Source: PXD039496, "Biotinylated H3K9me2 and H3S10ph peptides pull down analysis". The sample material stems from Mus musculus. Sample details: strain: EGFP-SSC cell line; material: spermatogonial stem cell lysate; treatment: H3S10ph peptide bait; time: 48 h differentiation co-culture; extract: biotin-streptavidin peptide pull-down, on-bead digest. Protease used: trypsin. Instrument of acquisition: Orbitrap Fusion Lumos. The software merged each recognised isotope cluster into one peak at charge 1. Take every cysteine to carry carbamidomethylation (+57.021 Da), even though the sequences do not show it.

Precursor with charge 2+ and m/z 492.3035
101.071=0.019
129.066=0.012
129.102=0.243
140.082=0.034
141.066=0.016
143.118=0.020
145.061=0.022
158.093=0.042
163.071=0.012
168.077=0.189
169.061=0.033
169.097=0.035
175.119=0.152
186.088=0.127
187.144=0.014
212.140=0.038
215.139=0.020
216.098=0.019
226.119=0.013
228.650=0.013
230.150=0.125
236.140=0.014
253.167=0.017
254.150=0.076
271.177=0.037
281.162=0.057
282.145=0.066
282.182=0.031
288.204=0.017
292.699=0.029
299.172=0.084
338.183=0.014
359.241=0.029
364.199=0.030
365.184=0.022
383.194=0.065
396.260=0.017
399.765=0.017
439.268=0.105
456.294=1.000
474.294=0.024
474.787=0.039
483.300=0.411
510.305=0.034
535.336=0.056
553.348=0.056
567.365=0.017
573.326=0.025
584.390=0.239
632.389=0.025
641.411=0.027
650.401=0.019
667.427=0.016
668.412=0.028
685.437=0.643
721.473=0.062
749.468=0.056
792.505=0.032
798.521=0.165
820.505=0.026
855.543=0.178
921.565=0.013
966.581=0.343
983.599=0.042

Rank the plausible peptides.
QGITKPAIR
Est. probability: 0.99
Competing matches: nothing close

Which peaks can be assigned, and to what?
101.071: a1+ | 158.093: a2+ | 168.077: b2-H2O+ | 169.061: b2-NH3+ | 169.097: internal PA | 175.119: y1+ | 186.088: b2+ | 187.144: internal IT-CO | 212.140: internal TK-H2O | 215.139: internal IT | 228.650: y4++ | 230.150: internal TK | 271.177: a3+ | 281.162: b3-H2O+ | 282.145: b3-NH3+ | 282.182: internal PAI | 288.204: y2+ | 292.699: y5++ | 299.172: b3+ | 359.241: y3+ | 383.194: b4-NH3+ | 399.765: y7++ | 439.268: y4-NH3+ | 456.294: y4+ | 483.300: parent-H2O++ | 510.305: b5-H2O+ | 567.365: y5-NH3+ | 584.390: y5+ | 667.427: y6-H2O+ | 668.412: y6-NH3+ | 685.437: y6+ | 798.521: y7+ | 855.543: y8+ | 983.599: parent+

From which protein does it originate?
Histone H4 (H4c1, P62806), residues 28 to 36.

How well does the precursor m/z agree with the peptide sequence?
By calculation the m/z is 492.3035, which means an error of +0.1 ppm.